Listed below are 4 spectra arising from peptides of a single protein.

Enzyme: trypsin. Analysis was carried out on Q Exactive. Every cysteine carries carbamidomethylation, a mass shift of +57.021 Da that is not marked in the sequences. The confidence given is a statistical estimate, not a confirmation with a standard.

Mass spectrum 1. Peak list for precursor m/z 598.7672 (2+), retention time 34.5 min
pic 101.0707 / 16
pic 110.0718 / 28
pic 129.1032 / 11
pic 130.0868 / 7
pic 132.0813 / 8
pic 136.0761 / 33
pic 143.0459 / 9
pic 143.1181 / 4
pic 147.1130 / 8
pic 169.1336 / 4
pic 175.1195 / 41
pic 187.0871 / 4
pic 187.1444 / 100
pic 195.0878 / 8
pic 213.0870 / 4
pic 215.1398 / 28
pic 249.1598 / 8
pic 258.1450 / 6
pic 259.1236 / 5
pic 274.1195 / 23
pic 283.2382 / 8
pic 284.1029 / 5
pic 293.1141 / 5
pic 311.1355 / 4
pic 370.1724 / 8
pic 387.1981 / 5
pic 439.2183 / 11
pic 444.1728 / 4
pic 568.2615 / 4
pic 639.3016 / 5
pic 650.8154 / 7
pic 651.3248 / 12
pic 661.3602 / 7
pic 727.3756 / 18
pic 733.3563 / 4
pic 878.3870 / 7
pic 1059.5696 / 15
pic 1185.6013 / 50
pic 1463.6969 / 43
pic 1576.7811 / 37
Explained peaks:
- 101.0707: immonium Q
- 129.1032: y1-H2O
- 130.0868: y1-NH3
- 136.0761: immonium Y
- 147.1130: y1
- 258.1450: y2-H2O
- 274.1195: a2
- 284.1029: b2-H2O
- 439.2183: y3
- 568.2615: y4
- 639.3016: y5
- 878.3870: y7-NH3
Possible identities:
  DWQQAEYEK, almost certain, 99%

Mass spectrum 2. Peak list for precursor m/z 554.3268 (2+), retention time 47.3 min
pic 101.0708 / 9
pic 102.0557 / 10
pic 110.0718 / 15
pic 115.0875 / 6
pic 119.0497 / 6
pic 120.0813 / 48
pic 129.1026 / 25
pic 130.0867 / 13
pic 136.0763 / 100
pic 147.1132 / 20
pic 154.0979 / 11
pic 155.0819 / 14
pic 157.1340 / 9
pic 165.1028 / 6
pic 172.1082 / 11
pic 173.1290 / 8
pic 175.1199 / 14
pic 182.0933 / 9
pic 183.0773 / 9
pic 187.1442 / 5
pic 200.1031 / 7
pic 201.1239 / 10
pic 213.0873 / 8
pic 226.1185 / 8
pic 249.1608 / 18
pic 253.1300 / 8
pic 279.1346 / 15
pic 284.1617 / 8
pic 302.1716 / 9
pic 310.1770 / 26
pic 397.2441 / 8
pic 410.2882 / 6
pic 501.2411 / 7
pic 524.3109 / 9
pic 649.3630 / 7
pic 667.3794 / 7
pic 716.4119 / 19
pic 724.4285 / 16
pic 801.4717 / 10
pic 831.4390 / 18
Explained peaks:
- 101.0708: a1
- 129.1026: y1-H2O
- 130.0867: y1-NH3
- 136.0763: immonium Y
- 147.1132: y1
- 172.1082: a2
- 173.1290: internal-IS-CO
- 182.0933: b2-H2O
- 183.0773: b2-NH3
- 200.1031: b2
- 201.1239: internal-IS
- 253.1300: b3-H2O
- 284.1617: internal-SIT-H2O
- 302.1716: internal-SIT
- 310.1770: y2
- 524.3109: y4
- 667.3794: b7-H2O
- 724.4285: y6
Possible identities:
  QAAISITLYK, almost certain, 99%

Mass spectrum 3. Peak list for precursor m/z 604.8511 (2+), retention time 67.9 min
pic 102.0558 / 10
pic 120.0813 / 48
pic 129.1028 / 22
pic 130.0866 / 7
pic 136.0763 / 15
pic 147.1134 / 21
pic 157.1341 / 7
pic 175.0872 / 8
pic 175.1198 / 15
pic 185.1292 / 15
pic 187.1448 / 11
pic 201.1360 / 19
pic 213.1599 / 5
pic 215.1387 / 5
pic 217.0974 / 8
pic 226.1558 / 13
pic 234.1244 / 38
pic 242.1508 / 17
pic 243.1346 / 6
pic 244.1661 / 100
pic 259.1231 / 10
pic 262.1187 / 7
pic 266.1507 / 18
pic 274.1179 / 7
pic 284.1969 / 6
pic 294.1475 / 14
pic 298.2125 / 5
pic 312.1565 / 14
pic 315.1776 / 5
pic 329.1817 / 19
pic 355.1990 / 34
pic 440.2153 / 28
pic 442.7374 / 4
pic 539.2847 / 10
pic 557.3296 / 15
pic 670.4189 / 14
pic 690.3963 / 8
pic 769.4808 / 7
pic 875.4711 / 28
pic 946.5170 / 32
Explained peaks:
- 102.0558: immonium E
- 129.1028: y1-H2O
- 130.0866: y1-NH3
- 147.1134: y1
- 226.1558: y2-H2O
- 244.1661: y2
- 284.1969: internal-VLA
- 294.1475: b3-H2O
- 298.2125: internal-LAL
- 312.1565: b3
- 329.1817: internal-SLQ
- 355.1990: y3-H2O
- 440.2153: b4
- 539.2847: b5
- 557.3296: y5
- 670.4189: y6
- 769.4808: y7
Possible identities:
  (-17.03)-QSLQVLALEPK, almost certain, 99%

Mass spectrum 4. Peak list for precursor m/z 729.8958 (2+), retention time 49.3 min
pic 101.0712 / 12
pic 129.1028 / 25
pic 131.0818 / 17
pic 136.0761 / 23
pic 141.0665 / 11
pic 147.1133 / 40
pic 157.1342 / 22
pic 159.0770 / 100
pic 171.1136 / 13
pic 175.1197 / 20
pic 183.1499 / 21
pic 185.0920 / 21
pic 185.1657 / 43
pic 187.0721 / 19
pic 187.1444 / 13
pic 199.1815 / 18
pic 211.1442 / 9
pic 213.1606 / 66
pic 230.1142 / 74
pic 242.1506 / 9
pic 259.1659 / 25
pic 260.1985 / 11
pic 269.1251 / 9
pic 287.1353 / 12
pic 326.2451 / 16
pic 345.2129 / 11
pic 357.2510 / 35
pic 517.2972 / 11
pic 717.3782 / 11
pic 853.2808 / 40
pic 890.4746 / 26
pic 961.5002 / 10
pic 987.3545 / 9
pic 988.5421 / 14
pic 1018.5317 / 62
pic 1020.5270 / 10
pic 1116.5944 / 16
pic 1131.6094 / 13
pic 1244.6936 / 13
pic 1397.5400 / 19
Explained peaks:
- 129.1028: y1-H2O
- 131.0818: a2
- 141.0665: b2-H2O
- 147.1133: y1
- 159.0770: b2
- 230.1142: b3
- 242.1506: internal-AIG
- 260.1985: y2
- 287.1353: internal-GAGT
- 517.2972: y5
- 717.3782: y7
- 988.5421: y10
- 1116.5944: y12
Possible identities:
  SAAIGAGTLAEADALK, almost certain, 99%

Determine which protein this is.
Metalloprotease TldD/E C-terminal domain-containing protein (HMPREF9195_00436, A0AA87NSM9, Treponema medium).

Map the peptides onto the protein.
QAAISITLYK (63-72), DWQQAEYEK (200-208), QSLQVLALEPK (215-225), SAAIGAGTLAEADALK (340-355).

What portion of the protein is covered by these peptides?
Covered: 46 of 454 residues = 10%.